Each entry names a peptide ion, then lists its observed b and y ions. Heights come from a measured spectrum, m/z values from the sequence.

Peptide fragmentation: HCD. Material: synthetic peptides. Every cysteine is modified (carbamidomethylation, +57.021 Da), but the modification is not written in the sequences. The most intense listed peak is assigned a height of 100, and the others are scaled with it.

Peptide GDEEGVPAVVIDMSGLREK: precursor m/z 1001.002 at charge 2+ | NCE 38
147.113 2 y1
173.056 12 b2
302.098 12 b3
431.141 7 b4
432.257 2 y3
488.162 10 b5
587.231 4 b6
602.362 6 y5
623.845 2 y11++
689.394 11 y6
707.890 10 y13++
820.435 59 y7
935.461 28 y8
1048.546 35 y9
1147.614 33 y10
1246.682 13 y11
1317.719 7 y12
1414.772 100 y13
1570.862 2 y15

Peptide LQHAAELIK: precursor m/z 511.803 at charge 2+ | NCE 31
147.113 37 y1
242.150 22 b2
260.197 11 y2
373.281 5 y3
379.209 19 b3
391.232 100 y7++
450.246 7 b4
455.261 5 y8++
502.324 5 y4
521.283 4 b5
573.361 21 y5
644.398 39 y6
650.326 20 b6
763.410 30 b7
781.457 85 y7
876.494 5 b8
909.515 3 y8

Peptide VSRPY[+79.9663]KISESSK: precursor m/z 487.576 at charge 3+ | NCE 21
147.113 21 y1
321.177 18 y3
325.671 21 y6++
343.209 21 b3
389.719 9 y7++
406.197 55 b6++
450.219 9 y4
462.739 98 b7++
506.255 8 b8++
537.251 100 y5
559.760 37 y9++
570.776 33 b9++
614.292 7 b10++
637.811 10 y10++
650.336 47 y6
657.808 42 b11++
681.327 66 y11++
811.386 28 b6

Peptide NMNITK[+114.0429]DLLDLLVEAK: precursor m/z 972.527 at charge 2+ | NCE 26
147.113 15 y1
218.150 30 y2
246.091 51 b2
347.193 50 y3
360.134 57 b3
446.261 39 y4
473.218 45 b4
559.345 30 y5
574.265 17 b5
672.429 27 y6
736.422 25 y12++
787.456 53 y7
792.964 28 y13++
816.403 27 b6
849.985 100 y14++
899.474 8 b15++
900.540 33 y8
915.506 96 y15++
931.430 12 b7
1013.624 32 y9
1128.651 86 y10
1157.598 24 b9
1272.625 22 b10
1370.789 41 y11
1385.709 19 b11
1471.837 98 y12
1498.793 20 b12
1597.862 20 b13
1698.964 11 y14

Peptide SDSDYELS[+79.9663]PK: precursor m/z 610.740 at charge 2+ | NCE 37
147.113 19 y1
203.066 100 b2
244.166 56 y2
290.098 7 b3
405.125 7 b4
411.164 16 y3
524.248 9 y4
653.291 8 y5
816.354 20 y6
931.381 10 y7
1018.413 12 y8

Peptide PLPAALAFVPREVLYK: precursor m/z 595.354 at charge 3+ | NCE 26
147.113 1 y1
211.144 17 b2
310.176 2 y2
611.353 2 y10++
667.895 3 y11++
703.414 8 y12++
738.932 6 y13++
787.459 100 y14++
844.001 3 y15++
904.525 3 y7
1150.662 2 y9
1221.699 2 y10